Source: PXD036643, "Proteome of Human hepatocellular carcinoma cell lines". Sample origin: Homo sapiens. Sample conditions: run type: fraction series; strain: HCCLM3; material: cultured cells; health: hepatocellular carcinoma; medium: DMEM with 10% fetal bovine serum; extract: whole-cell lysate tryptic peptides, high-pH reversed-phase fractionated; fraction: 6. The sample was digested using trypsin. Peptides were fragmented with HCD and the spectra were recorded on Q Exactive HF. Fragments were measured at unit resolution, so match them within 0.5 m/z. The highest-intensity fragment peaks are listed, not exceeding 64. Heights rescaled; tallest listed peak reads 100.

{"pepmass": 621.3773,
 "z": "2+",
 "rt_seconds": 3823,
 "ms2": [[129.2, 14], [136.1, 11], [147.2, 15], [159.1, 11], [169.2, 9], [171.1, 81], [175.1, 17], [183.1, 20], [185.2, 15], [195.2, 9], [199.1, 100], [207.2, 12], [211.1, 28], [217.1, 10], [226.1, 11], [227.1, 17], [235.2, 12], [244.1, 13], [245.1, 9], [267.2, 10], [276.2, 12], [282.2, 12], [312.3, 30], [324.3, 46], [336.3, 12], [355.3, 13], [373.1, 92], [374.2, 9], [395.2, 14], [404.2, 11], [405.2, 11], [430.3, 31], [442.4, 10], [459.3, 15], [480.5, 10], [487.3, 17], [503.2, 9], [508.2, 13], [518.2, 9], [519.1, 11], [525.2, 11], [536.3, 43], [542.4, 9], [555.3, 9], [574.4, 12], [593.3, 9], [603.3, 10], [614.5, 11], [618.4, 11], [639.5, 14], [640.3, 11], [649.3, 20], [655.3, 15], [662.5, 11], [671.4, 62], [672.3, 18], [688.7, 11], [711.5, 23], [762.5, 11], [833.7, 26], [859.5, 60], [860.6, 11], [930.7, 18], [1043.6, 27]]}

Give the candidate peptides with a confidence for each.
VVLAPLLYPEK
Confidence: 0.99
Could also be: none

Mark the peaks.
147.2 [y1 +K]; 276.2 [y2 +E]; 373.1 [y3 +P]; 536.3 [y4 +Y]; 649.3 [y5 +L]; 762.5 [y6 +L]; 859.5 [y7 +P]; 430.3 [y7++]; 930.7 [y8 +A]; 1043.6 [y9 +L]; 199.1 [b2 +VV]; 312.3 [b3 +L]; 480.5 [b5 +AP]; 129.2 [y1-H2O]; 171.1 [a2]; 355.3 [a4 or y3-H2O]; 136.1 [immonium Y]; 374.2 [y3 isotope]; 860.6 [y7 isotope]

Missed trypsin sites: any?
None.

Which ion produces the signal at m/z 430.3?
Ion y7++ is the peak at m/z 430.3: the last 7 residues (PLLYPEK), charge 2+.

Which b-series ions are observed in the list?
b2, b3 and b5.

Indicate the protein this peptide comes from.
CCR4-NOT transcription complex subunit 1 (CNOT1, A5YKK6), residues 221 to 231.